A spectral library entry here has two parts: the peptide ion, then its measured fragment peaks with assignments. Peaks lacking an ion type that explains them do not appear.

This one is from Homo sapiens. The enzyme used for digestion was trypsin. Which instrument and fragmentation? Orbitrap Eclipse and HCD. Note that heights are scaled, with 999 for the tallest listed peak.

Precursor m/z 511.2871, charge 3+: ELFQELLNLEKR
120.080	999	Imm-F
175.119	84	y(1)
215.138	320	a(2)
233.165	213	int. LF-28
243.133	83	b(2)
258.109	34	int. QE
261.158	59	int. LF
276.135	117	int. FQ
303.213	123	y(2)
330.195	43	y(5)^2
386.735	81	y(6)^2
405.175	48	int. FQE
415.227	39	y(3)-17
432.257	92	y(3)
443.282	65	y(7)^2
498.793	99	y(8)-18^2
507.798	110	y(8)^2
545.342	86	y(4)
562.820	187	y(9)-18^2
563.314	332	y(9)-17^2
571.827	82	y(9)^2
642.353	80	y(5)-17
645.362	127	y(10)^2
659.382	344	y(5)
772.465	179	y(6)
885.556	148	y(7)
1014.591	149	y(8)
1142.640	35	y(9)
Confidence: 99%

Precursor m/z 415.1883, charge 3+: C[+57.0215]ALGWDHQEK
129.102	999	y(1)-18
130.086	344	y(1)-17
133.043	359	a(1)
147.112	559	y(1)
159.092	327	Imm-W
204.080	559	a(2)
232.075	163	b(2)
450.203	603	y(7)^2
506.751	238	y(8)^2
541.268	244	y(4)
656.299	435	y(5)
899.397	350	y(7)
Confidence: 99%